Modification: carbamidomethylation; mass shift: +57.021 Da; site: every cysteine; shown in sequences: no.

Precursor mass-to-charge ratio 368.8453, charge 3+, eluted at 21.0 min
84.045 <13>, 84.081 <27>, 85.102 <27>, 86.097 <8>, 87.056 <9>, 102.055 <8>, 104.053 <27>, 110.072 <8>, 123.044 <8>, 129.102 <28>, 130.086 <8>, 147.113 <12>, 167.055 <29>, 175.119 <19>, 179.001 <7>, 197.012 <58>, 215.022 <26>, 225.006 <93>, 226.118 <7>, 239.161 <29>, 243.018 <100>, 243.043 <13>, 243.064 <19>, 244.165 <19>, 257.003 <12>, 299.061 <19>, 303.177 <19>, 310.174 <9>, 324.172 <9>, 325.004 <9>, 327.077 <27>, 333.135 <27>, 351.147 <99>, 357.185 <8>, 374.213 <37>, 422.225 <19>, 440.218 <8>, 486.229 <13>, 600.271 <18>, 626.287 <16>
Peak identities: 84.045 = imm E-18; 87.056 = imm N; 102.055 = imm E; 104.053 = imm M; 175.119 = y1; 303.177 = y2; 357.185 = b3; 374.213 = y3; 486.229 = b4; 600.271 = b5
Peptide matches:
1. REAENMAQR (very likely, 90%)
Monoisotopic mass: 1103.5142 Da; Precursor error: -0.1 ppm; Bond coverage: 6 of 8; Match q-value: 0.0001; Precursor neutral mass: 1103.514 Da; Residues the ladder does not order: R1-A3

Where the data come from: Species listed for the study: Homo sapiens and Mus musculus. Protease used: trypsin. Acquisition instrument: Q Exactive.